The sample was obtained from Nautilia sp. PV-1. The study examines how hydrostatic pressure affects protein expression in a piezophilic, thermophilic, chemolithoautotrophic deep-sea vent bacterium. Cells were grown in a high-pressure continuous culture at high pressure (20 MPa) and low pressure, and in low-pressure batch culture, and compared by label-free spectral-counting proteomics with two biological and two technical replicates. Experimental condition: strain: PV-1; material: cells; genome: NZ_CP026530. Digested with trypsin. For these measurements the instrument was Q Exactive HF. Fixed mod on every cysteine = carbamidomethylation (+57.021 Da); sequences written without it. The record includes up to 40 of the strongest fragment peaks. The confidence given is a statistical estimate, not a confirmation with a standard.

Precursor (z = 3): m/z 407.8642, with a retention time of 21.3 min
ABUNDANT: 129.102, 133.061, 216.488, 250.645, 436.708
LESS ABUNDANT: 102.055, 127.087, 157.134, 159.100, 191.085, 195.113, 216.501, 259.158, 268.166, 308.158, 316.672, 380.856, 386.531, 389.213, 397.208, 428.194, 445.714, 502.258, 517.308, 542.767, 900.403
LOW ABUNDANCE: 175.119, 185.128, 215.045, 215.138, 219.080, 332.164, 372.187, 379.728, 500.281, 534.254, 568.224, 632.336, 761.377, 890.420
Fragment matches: 133.061 (y1), 389.213 (y4), 195.113 (y4^2), 517.308 (y5), 259.158 (y5^2), 632.336 (y6), 316.672 (y6^2), 761.377 (y7), 890.420 (y8), 445.714 (y8^2), 502.258 (y9^2), 219.080 (b2), 332.164 (b3), 372.187 (y4-17), 500.281 (y5-17), 250.645 (y5-17^2), 308.158 (y6-17^2), 436.708 (y8-18^2), 268.166 (b3-64), 397.208 (b4-64), 191.085 (a2), 386.531 (parent-64^3), 157.134 (internal-AL-28), 185.128 (internal-AL), 102.055 (immonium E)
Ranked matches: {"M(+15.99)ALEEDKKGAN": "99%"}
Calculated monoisotopic mass: 1220.5707 Da
Share of listed intensity explained: 65%
Backbone bonds with an ion: 7 of 10
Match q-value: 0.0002
Observed mass: 1220.571 Da
Residues the ladder does not order: M1-A2, K8-A10